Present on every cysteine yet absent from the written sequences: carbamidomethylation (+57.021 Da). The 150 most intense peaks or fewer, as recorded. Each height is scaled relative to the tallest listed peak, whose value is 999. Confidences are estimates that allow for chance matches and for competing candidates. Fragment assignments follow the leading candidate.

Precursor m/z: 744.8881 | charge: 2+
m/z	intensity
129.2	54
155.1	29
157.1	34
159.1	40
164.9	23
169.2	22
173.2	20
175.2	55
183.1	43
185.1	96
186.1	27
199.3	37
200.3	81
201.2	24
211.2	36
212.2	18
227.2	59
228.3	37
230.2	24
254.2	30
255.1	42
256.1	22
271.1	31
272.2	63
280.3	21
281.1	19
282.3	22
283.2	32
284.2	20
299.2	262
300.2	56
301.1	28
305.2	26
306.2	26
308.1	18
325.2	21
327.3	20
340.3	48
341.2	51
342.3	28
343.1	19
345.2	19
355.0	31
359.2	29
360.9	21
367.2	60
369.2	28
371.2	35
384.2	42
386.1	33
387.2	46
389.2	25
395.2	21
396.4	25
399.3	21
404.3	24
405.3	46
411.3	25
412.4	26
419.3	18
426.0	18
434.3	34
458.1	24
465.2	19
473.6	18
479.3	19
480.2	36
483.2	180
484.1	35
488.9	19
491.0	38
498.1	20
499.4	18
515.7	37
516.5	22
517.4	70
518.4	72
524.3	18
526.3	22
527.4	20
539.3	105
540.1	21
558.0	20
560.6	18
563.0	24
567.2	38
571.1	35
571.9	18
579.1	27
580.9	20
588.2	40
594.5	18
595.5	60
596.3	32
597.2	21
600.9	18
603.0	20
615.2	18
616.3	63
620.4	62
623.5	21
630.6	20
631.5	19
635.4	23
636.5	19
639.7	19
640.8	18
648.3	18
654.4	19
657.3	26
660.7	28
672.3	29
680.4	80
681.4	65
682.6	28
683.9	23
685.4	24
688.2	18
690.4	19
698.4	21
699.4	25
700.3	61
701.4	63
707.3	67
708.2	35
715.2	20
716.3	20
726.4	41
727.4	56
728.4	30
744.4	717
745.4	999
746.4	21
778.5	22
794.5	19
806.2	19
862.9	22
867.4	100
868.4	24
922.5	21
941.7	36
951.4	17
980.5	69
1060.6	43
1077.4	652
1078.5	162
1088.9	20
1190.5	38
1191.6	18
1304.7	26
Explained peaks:
175.2 → y1
185.1 → b2
254.2 → y2-18
255.1 → y2-17
271.1 → a3
272.2 → y2
299.2 → b3
384.2 → a4
395.2 → b4-17
465.2 → y4-18
483.2 → y4
484.1 → y4 iso1
539.3 → y9^2
620.4 → y5
707.3 → y6
708.2 → y6 iso1
867.4 → y7
868.4 → y7 iso1
980.5 → y8
1077.4 → y9
1078.5 → y9 iso1
1190.5 → y10
1191.6 → y10 iso1
1304.7 → y11
Putative peptide: IANLPLCSHPNPR
Estimated confidence: 0.99
Other candidates: n/a
Modifications: only the fixed ones | Chemical formula: C64H105N21O18S | Calculated monoisotopic mass: 1487.7667 Da | Cleavages seen: 10 of 12 | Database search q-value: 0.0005 | Protein: Spermidine synthase (SRM, P19623) | Organism: Homo sapiens | Measured neutral mass: 1487.762 Da | Termini: one end was not made by the enzyme | Order not fixed by the main ion series: I1-A2, P10-N11

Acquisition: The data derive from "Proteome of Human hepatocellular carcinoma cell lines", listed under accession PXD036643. Source species: Homo sapiens. Sample conditions: run type: fraction series; strain: HCCLM3; material: cultured cells; health: hepatocellular carcinoma; medium: DMEM with 10% fetal bovine serum; extract: whole-cell lysate tryptic peptides, high-pH reversed-phase fractionated; fraction: 6. Proteins were digested with trypsin. Tandem mass spectra were obtained on Q Exactive HF by means of HCD fragmentation. Fragment m/z values are accurate only to about 0.5.